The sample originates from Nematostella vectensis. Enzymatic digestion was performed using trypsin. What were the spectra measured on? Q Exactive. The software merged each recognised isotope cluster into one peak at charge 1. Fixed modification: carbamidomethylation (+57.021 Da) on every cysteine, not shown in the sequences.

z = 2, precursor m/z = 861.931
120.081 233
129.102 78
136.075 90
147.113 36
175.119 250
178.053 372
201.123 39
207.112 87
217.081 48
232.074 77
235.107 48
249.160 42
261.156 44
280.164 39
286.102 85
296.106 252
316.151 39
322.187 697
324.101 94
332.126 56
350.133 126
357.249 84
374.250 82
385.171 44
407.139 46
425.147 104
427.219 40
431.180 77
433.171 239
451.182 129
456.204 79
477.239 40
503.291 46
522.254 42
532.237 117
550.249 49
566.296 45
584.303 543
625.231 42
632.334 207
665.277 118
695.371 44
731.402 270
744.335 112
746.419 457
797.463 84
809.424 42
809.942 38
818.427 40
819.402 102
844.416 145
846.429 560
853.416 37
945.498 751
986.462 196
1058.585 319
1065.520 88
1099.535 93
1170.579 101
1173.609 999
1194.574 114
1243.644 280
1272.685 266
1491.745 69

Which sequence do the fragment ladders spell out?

Neutral precursor mass: 1721.847 Da, from m/z 861.931 at charge 2+.

y ladder from the C-terminus, baseline water + proton = 19.018:
y1 175.119: +156.101 = R
y3 374.250: +199.131 = a gap consistent with A + K
y4 503.291: +129.041 = E
y5 632.334: +129.043 = E
y6 731.402: +99.068 = V
y7 846.429: +115.027 = D
y8 945.498: +99.069 = V
y9 1058.585: +113.087 = L/I
y10 1173.609: +115.024 = D
y11 1272.685: +99.076 = V
From the final y ion to the whole peptide (MH+): 450.17 = residues left unassigned

b series from the N-terminal end, starting value H+ (1.007):
b2 235.107: +234.100 = a gap consistent with A + Y, or F + S, or H + P
b3 350.133: +115.026 = D
b4 451.182: +101.049 = T
b5 550.249: +99.067 = V
b6 665.277: +115.028 = D

Reading, N- to C-terminus: {234.100}DTVDLVDVEE{199.131}R (unresolved stretches are given as masses). Each L may be isoleucine.

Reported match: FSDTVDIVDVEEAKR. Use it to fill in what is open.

FS weighs 234.100, for the gap of 234.100.
AK weighs 199.132, for the gap of 199.131.
Peptide mass: 1721.847 Da (calculated).

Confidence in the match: 99%
Identified fragments:
- imm F, 120.08
- y1, 175.12
- internal TV, 201.12
- a2, 207.11
- internal DT, 217.08
- b2, 235.11
- internal DTV, 316.15
- b3-H2O, 332.13
- b3, 350.13
- y3, 374.25
- b4-H2O, 433.17
- b4, 451.18
- y4, 503.29
- a5, 522.25
- b5-H2O, 532.24
- b5, 550.25
- y5, 632.33
- b6, 665.28
- y6, 731.40
- y7, 846.43
- p-NH3++, 853.42
- y8, 945.50
- y9, 1058.59
- y10, 1173.61
- y11, 1272.69